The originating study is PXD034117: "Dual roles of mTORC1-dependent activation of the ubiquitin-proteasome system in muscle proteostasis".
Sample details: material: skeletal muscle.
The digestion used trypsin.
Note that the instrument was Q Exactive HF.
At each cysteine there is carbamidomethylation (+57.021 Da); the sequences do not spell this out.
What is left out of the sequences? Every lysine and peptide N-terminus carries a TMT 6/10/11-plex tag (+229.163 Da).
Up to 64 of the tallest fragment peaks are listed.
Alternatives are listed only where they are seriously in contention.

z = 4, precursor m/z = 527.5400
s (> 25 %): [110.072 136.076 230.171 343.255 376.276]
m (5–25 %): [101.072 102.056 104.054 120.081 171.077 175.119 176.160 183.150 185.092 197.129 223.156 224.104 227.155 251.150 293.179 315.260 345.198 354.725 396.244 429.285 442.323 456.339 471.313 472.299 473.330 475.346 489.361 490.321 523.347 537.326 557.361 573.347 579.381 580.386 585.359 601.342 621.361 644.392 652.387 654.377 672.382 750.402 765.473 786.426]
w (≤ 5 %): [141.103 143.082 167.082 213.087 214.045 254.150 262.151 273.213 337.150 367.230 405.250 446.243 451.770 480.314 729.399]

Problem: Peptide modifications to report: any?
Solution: No modifications to list.

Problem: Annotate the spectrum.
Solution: 376.28 -> y1; 490.32 -> y2; 621.36 -> y3; 750.40 -> y4; 343.26 -> b1; 472.30 -> b2; 601.34 -> b3; 672.38 -> b4; 729.40 -> b5; 786.43 -> b6; 654.38 -> b4-H2O; 315.26 -> a1; 573.35 -> a3; 101.07 -> immonium Q; 102.06 -> immonium E; 104.05 -> immonium M; 230.17 -> intact tag

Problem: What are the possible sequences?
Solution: LEEAGGATSAQIEMNK [90%]